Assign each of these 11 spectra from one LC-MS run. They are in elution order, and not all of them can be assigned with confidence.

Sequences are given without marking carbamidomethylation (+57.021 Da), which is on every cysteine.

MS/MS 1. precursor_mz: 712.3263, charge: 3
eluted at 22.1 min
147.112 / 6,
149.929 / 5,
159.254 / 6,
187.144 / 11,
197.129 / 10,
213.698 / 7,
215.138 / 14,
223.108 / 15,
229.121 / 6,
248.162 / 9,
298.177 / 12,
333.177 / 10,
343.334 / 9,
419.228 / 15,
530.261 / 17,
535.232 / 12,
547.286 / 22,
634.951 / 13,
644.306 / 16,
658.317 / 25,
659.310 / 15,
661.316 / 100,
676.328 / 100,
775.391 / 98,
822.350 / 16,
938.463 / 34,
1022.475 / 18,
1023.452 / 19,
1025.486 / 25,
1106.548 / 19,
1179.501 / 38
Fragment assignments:
* 147.112 = y1 +K
* 248.162 = y2 +T
* 419.228 = y4 +GN
* 547.286 = y5 +Q
* 676.328 = y6 +E
* 775.391 = y7 +V
* 938.463 = y8 +Y
* 1025.486 = y9 +S
* 1023.452 = b10
* 530.261 = y5-NH3
* 658.317 = y6-H2O
* 659.310 = y6-NH3
* 1179.501 = b12-H2O
* 229.121 = int(VE)
Peptide candidates: {"INTHPNSSDGSSYVEQGNTK": "strong, 90%"}
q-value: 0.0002

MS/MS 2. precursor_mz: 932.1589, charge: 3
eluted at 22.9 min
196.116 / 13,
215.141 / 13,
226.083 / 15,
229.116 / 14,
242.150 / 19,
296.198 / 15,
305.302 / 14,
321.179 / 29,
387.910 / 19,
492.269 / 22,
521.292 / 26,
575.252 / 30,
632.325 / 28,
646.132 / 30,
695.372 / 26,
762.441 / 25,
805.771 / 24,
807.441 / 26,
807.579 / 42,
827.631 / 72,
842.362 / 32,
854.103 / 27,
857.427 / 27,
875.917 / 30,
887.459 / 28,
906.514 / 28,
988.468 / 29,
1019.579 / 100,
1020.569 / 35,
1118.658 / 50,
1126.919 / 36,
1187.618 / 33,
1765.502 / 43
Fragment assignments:
* 321.179 = y3 +SSK
* 521.292 = y5 +SL
* 762.441 = y7 +LQ
* 1019.579 = y10 +GSI
* 1118.658 = y11 +V
* 215.141 = b2 +TL
* 887.459 = b8
* 632.325 = y6-NH3
Peptide candidates: {"TLNPNFLSGNEFSGVVVGSILQSLSSK": "strong, 90%"}
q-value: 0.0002

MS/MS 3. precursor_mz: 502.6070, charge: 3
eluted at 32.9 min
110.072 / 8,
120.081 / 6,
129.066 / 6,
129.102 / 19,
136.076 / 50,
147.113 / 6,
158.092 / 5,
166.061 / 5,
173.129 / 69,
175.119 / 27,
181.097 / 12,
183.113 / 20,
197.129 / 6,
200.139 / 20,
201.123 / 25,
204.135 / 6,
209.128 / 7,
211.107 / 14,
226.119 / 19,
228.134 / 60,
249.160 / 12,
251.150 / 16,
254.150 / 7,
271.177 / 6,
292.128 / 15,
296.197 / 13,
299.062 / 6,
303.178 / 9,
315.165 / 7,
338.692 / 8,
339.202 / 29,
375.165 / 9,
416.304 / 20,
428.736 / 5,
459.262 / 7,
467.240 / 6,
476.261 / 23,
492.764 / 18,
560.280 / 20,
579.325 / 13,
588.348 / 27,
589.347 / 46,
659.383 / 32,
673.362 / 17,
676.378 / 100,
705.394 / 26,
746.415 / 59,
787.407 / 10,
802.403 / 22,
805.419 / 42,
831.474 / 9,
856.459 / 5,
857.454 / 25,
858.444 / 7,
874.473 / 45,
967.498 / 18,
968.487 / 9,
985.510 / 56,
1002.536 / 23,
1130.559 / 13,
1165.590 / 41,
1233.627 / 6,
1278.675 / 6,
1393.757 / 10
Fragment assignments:
* 175.119 = y1 +R
* 416.304 = y3 +LK
* 588.348 = y5 +GD
* 659.383 = y6 +A
* 746.415 = y7 +S
* 874.473 = y8 +Q
* 1002.536 = y9 +Q
* 1165.590 = y10 +Y
* 1278.675 = y11 +I
* 228.134 = b2 +LN
* 158.092 = y1-NH3
* 856.459 = y8-H2O
* 857.454 = y8-NH3
* 428.736 = y8-H2O++
* 985.510 = y9-NH3
* 492.764 = y9-H2O++
* 211.107 = b2-NH3
* 200.139 = a2
* 129.066 = int(AG)
* 292.128 = int(YQ)
* 136.076 = immonium Y
Peptide candidates: {"LNIYQQSAGDLKR": "very strong, 99%"}
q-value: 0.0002
Looks chimeric with: IHPQIIELNNQGK, 3+, precursor 501.95. Ions: y1 147.113, y2 204.135, b2 251.150, b4 476.261, y5 560.280, b5 589.347, y6 673.362, y7 802.403, b7 831.474

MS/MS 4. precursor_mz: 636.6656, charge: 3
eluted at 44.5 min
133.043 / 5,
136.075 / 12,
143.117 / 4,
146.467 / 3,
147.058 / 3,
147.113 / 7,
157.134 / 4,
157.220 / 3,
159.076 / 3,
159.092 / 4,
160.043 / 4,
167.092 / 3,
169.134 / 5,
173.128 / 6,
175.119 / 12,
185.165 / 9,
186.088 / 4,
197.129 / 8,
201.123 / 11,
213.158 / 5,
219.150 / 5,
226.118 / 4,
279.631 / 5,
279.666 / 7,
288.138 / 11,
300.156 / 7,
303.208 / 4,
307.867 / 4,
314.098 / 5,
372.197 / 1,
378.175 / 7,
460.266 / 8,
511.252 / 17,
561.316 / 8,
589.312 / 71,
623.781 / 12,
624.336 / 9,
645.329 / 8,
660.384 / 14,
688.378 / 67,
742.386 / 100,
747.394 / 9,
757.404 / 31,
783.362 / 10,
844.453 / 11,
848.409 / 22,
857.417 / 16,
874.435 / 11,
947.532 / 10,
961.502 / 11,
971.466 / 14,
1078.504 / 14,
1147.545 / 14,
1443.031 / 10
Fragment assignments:
* 175.119 = y1 +R
* 645.329 = y5
* 742.386 = y6 +P
* 857.417 = y7 +D
* 848.409 = y15++
* 213.158 = b2 +IV
* 185.165 = a2
* 511.252 = int(PVANE)
* 624.336 = int(PVANEL)
Peptide candidates: {"IVPVANELSQDPQENVR": "strong, 90%"}
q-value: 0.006

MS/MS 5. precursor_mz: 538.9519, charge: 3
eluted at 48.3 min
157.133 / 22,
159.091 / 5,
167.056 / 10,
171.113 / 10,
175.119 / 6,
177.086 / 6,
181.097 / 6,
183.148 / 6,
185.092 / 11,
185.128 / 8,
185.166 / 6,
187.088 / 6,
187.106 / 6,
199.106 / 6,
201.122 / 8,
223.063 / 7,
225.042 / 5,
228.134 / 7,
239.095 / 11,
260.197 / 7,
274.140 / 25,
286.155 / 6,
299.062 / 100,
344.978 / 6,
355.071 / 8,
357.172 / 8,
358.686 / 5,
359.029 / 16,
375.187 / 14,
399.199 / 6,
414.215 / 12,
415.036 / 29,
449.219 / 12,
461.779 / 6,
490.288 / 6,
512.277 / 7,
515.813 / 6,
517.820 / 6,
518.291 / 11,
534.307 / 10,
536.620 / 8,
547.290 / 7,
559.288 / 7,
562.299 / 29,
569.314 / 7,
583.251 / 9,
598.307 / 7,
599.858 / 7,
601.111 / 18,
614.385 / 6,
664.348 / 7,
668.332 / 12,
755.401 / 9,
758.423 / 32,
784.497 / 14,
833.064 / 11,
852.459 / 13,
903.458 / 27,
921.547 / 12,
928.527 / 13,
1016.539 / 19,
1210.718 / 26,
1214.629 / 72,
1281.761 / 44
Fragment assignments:
* 260.197 = y2 +IK
* 490.288 = y4 +ET
* 903.458 = y7 +FEH
* 1016.539 = y8 +L
* 559.288 = y9++ +T
* 1214.629 = y10 +P
* 185.128 = b2 +AL
* 157.133 = a2
Peptide candidates: {"ALDTPTLFEHETIK": "very strong, 99%"}
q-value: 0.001

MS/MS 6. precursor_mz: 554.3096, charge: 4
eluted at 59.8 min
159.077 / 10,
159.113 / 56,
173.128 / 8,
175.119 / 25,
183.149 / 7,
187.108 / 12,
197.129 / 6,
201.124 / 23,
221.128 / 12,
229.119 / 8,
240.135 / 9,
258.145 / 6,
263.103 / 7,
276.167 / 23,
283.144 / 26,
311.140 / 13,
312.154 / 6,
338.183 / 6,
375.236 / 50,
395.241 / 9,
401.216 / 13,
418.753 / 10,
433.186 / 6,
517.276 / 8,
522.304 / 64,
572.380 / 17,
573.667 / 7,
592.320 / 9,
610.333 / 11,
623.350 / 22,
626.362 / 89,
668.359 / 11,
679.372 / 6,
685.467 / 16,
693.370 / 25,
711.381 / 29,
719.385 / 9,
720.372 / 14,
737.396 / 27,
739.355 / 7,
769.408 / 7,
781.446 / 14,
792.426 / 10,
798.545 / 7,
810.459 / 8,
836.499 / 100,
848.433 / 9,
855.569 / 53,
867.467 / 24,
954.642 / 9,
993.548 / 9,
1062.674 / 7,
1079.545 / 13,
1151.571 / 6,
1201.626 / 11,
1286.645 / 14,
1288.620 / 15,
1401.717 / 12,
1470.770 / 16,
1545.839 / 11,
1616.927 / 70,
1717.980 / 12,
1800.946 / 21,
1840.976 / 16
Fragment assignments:
* 175.119 = y1 +R
* 401.216 = y3 +PE
* 626.362 = y5 +PK
* 836.499 = y7 +PL
* 418.753 = y7++
* 1062.674 = y9 +LL
* 1616.927 = y14
* 1717.980 = y15 +T
* 187.108 = b2 +SV
* 159.113 = a2
* 312.154 = int(PVD)
* 668.359 = int(PVDKDL)
Peptide candidates: {"SVYFTPVDKDLLPLPKPER": "strong, 90%"}
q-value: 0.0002

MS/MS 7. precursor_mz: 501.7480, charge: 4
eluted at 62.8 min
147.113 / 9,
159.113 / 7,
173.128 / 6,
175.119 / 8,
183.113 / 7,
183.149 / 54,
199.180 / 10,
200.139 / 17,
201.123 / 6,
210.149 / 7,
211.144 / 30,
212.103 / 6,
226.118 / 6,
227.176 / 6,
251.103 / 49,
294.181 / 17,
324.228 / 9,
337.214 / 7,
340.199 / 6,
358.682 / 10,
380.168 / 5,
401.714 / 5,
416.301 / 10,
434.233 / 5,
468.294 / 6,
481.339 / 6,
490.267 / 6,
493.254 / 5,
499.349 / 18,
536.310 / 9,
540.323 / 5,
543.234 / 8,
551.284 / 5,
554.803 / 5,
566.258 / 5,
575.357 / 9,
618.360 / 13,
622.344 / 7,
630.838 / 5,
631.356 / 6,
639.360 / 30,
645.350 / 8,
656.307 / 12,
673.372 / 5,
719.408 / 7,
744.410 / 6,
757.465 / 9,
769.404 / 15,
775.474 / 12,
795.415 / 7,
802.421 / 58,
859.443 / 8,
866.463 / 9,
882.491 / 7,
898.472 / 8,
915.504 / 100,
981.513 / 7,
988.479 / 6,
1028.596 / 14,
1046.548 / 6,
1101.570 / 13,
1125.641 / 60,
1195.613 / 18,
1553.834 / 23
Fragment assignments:
* 147.113 = y1 +K
* 294.181 = y2 +F
* 536.310 = y4 +LE
* 673.372 = y5 +H
* 744.410 = y6 +A
* 859.443 = y7 +D
* 988.479 = y8 +E
* 1101.570 = y9 +L
* 551.284 = y9++
* 1553.834 = y13
* 251.103 = a2
Peptide candidates: {"DYGDPNKILEDAHLEFK": "very strong, 99%"}
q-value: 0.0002
Looks chimeric with: IKFVSISVPILYGNHAIK, 4+, precursor 500.55. Ions: y4 468.294, b5 575.357, y6 639.360, b7 775.474, y7 802.421, y8 915.504, y9 1028.596, y10 1125.641

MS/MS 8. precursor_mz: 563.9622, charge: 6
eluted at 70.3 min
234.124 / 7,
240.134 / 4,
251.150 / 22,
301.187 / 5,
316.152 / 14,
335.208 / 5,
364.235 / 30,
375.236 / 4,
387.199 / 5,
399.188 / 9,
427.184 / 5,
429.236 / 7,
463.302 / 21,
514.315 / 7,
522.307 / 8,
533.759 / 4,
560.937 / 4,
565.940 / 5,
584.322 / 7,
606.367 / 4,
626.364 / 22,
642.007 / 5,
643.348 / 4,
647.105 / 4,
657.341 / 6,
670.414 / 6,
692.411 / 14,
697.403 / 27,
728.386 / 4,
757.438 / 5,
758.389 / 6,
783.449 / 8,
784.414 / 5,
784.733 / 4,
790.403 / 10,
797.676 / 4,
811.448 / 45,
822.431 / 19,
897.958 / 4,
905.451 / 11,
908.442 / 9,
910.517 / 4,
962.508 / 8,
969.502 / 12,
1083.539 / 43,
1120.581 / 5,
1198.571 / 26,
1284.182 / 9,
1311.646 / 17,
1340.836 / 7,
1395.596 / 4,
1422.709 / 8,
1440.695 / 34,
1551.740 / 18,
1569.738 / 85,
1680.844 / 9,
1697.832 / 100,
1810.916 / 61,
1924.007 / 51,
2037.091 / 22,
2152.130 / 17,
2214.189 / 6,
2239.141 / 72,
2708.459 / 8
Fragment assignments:
* 387.199 = y3 +PDR
* 822.431 = y7
* 969.502 = y8 +F
* 1083.539 = y9 +N
* 1198.571 = y10 +D
* 1311.646 = y11 +L
* 1440.695 = y12 +E
* 1569.738 = y13 +E
* 1697.832 = y14 +K
* 1810.916 = y15 +L
* 1924.007 = y16 +L
* 962.508 = y16++
* 642.007 = y16+++
* 2037.091 = y17 +I
* 2152.130 = y18 +D
* 2239.141 = y19 +S
* 251.150 = b2 +IH
* 364.235 = b3 +L
* 463.302 = b4 +V
* 626.364 = b5 +Y
* 697.403 = b6 +A
* 811.448 = b7 +N
* 910.517 = b8 +V
* 728.386 = b13++
* 533.759 = y9-NH3++
* 1551.740 = y13-H2O
* 783.449 = a7
* 316.152 = int(SDI)
* 429.236 = int(SDIL)
Peptide candidates: {"IHLVYANVTESDILLKEELDNFAARHPDR": "very strong, 99%"}
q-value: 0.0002

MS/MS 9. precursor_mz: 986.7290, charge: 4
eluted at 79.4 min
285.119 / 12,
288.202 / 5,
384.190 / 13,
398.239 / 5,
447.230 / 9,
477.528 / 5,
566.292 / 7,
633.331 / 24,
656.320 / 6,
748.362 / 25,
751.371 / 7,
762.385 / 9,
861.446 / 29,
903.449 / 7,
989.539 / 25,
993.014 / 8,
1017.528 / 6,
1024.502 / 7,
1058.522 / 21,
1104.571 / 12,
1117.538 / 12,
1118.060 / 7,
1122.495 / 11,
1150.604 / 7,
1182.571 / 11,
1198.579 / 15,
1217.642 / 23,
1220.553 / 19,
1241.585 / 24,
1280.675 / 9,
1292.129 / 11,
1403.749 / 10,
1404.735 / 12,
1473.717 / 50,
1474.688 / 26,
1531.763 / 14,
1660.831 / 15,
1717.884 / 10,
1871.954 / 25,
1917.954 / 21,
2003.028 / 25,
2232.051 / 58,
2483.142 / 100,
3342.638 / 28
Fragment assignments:
* 447.230 = y4
* 633.331 = y6 +SV
* 748.362 = y7 +D
* 861.446 = y8 +L
* 989.539 = y9 +K
* 1104.571 = y10 +D
* 1217.642 = y11 +L
* 1403.749 = y12 +W
* 1531.763 = y13 +Q
* 2232.051 = y19
* 1241.585 = y21++ +SY
* 3342.638 = y29
* 285.119 = b3-H2O
* 384.190 = b4-H2O
Peptide candidates: {"NTSVSIVGKDQSFVSYDDENVQQWLDKLDSVSNAR": "strong, 90%"}
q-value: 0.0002

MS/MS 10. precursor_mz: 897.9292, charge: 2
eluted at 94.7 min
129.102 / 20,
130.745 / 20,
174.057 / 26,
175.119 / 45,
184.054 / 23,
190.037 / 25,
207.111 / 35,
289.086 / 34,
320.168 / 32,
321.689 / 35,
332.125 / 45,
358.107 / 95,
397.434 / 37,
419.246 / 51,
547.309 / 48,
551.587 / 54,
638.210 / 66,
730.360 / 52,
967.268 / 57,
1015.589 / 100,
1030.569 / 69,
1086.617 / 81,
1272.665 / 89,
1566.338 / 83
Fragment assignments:
* 175.119 = y1 +R
* 419.246 = y3 +ML
* 547.309 = y4 +Q
* 1015.589 = y8
* 1086.617 = y9 +A
* 1272.665 = y11 +DA
* 174.057 = b1 +(ac)-M
* 289.086 = b2 +D
* 638.210 = b5 +SFD
* 358.107 = b3-H2O
Peptide candidates: {"(ac)-MDSFDAANQLLQMLR": "very strong, 99%"}
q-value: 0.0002

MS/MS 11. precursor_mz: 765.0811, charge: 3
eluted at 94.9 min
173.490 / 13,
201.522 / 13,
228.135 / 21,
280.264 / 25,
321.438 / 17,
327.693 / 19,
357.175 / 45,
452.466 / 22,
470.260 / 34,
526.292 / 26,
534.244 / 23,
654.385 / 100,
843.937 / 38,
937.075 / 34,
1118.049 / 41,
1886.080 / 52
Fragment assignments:
* 654.385 = y6
* 327.693 = y6++
* 357.175 = b3 +(ac)-SIN
* 470.260 = b4 +L
Peptide candidates: {"(ac)-SINLNELVDSLIQSAPPAELK": "weak, 60%", "another sequence or form": "weak, 40%"}

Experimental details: The biological source of the sample is Candida albicans. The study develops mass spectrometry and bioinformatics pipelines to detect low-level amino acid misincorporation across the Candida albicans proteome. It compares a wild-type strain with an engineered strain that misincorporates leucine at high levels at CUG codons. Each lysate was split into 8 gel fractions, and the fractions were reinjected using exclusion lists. The sample: strain: T0; genotype: wild type; material: cells; medium: YPD; time: exponential phase (OD 1.0-1.5). Enzyme used for proteolysis: trypsin. Data acquired on Q Exactive.